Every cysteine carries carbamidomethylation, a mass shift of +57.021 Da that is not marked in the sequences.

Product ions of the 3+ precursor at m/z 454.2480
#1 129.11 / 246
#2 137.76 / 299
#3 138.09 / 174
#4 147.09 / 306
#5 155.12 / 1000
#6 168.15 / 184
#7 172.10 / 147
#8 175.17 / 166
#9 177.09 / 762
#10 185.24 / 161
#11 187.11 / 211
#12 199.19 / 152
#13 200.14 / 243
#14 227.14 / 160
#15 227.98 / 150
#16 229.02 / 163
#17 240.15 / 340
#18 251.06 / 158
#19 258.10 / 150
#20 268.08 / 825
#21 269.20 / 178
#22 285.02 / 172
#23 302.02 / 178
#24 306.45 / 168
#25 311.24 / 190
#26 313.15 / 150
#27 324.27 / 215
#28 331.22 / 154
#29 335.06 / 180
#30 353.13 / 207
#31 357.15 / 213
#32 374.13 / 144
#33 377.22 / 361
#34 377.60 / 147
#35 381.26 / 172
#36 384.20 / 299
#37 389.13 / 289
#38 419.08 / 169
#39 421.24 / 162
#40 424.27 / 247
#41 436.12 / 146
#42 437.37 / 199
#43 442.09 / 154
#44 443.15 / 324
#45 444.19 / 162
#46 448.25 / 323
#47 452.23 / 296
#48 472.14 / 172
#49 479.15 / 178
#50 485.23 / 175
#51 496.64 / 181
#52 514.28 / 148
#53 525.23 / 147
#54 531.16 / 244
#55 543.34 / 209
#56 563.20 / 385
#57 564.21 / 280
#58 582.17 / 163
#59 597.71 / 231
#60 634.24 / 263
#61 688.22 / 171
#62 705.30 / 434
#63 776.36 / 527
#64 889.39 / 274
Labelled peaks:
ion	m/z
y1 +K	147.09
y3 +MV	377.22
y4 +A	448.25
y5 +D	563.20
y6 +A	634.24
y7 +A	705.30
y7++	353.13
y8 +A	776.36
y8++	389.13
y9 +L	889.39
b3 +GFP	302.02
b5 +GI	472.14
a2	177.09
Suggested sequence: GFPGILAAADAMVK (0.99)
Modified residues: none
Elemental formula: C62H101N15O17S
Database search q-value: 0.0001
From protein: Carboxysome shell protein CcmK (ccmK, Q10WQ2)
Organism: Trichodesmium erythraeum
Observed mass: 1359.722 Da
Order not fixed by the main ion series: G1-P3, G4-I5, M12-V13

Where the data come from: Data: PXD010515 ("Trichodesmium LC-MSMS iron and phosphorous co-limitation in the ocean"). This sample is of Trichodesmium erythraeum IMS101 origin. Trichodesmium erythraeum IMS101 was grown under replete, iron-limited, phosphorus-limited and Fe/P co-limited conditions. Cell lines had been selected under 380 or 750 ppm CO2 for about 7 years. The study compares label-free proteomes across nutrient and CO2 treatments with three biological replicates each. Enzyme: trypsin. MS used: Orbitrap Fusion. Fragment m/z values are accurate only to about 0.5.